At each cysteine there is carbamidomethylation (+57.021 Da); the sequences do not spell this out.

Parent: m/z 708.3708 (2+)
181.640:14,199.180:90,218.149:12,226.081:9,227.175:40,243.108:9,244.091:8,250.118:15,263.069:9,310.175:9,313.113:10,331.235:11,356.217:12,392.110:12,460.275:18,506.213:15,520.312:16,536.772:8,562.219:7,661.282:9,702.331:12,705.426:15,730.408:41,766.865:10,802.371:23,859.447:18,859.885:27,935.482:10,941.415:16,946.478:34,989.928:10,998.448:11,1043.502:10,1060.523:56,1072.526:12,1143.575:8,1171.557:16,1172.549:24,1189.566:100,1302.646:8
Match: IIENSEGNVELAK, 99%
Modified residues: none
Formula: C60H102N16O23
Precursor mass error: -2.3 ppm
Explained intensity: 64%
Source protein: Nucleoporin NUP157 (NUP157, P40064)
Protein's organism: Saccharomyces cerevisiae
Interpreted peaks:
* 199.18 = a2
* 218.15 = y2
* 226.08 = int. EN-H2O
* 227.18 = b2
* 244.09 = int. EN
* 331.24 = y3
* 356.22 = b3
* 460.28 = y4
* 730.41 = y7
* 859.45 = y8
* 946.48 = y9
* 1043.50 = y10-NH3
* 1060.52 = y10
* 1171.56 = y11-H2O
* 1172.55 = y11-NH3
* 1189.57 = y11
* 1302.65 = y12

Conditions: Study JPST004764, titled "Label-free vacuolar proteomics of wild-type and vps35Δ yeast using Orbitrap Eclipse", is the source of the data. Sample organism: Saccharomyces cerevisiae. Sample conditions: strain: BY4741; material: isolated vacuoles; genotype: vps35 deletion; time: stationary phase. Digestion was done with trypsin. Acquisition: HCD on Orbitrap Eclipse.